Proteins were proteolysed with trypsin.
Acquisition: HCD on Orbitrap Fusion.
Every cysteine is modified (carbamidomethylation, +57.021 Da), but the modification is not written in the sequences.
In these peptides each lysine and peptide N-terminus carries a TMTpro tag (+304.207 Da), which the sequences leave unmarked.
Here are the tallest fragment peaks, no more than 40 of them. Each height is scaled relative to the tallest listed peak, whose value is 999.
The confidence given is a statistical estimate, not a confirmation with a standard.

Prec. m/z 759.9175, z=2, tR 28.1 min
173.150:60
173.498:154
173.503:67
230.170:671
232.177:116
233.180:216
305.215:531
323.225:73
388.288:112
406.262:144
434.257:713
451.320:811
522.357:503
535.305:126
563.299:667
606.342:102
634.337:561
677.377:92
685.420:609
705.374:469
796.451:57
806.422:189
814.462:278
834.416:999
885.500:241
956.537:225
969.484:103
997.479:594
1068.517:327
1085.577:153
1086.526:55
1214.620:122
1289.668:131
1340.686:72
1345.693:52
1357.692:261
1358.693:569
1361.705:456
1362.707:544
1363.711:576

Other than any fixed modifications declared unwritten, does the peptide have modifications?
Nope.

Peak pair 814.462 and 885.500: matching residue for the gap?
They sit 71.038 apart, and that matches alanine (A) (residue mass 71.037).

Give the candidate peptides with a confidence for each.
EEAAEYAK
Estimated confidence: 99%

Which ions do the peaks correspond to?
834.416 = b5, 451.320 = y1, 434.257 = b1, 563.299 = b2, 685.420 = y3, 997.479 = b6, 634.337 = b3, 305.215 = cleaved tag, 522.357 = y2, 705.374 = b4, 1068.517 = b7, 814.462 = y4, 885.500 = y5, 956.537 = y6, 806.422 = a5, 1085.577 = y7, 406.262 = a1, 535.305 = a2, 969.484 = a6, 606.342 = a3, 677.377 = a4, 796.451 = y4-H2O

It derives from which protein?
Small ribosomal subunit protein eS6 (Rps6, P62755), residues 204 to 211 (shared; other genes: 1).